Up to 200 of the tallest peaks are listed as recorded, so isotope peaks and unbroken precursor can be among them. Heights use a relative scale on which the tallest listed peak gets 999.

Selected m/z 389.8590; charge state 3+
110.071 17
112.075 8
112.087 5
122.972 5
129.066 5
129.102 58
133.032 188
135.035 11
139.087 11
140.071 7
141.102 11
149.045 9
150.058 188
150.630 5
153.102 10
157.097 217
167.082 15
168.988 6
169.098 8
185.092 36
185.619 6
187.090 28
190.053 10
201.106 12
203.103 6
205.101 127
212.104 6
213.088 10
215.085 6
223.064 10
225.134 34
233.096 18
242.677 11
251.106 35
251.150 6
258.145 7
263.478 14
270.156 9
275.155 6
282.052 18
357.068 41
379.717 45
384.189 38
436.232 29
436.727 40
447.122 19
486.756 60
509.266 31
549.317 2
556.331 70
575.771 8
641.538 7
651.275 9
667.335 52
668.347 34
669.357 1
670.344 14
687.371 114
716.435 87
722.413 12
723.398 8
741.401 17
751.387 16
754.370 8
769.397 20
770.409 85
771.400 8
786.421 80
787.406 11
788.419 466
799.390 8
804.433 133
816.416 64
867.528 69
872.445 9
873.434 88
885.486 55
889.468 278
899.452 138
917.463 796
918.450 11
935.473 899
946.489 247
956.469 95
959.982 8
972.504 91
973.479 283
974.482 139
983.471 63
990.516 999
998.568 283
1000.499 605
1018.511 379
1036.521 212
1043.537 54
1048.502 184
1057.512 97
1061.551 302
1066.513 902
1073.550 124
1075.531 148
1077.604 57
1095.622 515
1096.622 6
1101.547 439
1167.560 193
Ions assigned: 112.087 imm. R-NH3, 150.058 y1, 205.101 a2, 215.085 b2-H2O, 233.096 b2, 251.106 y2, 556.331 int(KRRD), 651.275 y5, 770.409 b6-H2O, 771.400 b6-NH3, 788.419 b6, 889.468 a7, 899.452 b7-H2O, 917.463 b7, 918.450 y7-NH3, 935.473 y7, 990.516 a8, 1000.499 b8-H2O, 1018.511 b8, 1048.502 y8-H2O, 1066.513 y8, 1167.560 prec
Candidate: TMKRRDETM
P(correct): 99%
Modifications: none; Formula: C45H82N16O16S2; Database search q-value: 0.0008; Taxon: Homo sapiens; Observed mass: 1166.555 Da; Residues whose order the peaks leave open: K3-R4, R5-D6

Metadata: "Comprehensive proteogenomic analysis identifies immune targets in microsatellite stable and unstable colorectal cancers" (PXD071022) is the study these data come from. Taxonomy: Homo sapiens. The sample: material: primary tumor tissue (colon); clinical group: colorectal adenocarcinoma; extract: HLA class I peptides (W6/32 immunoprecipitation). Undigested sample; no protease applied. The mass spectrometer used for acquisition was Orbitrap Ascend.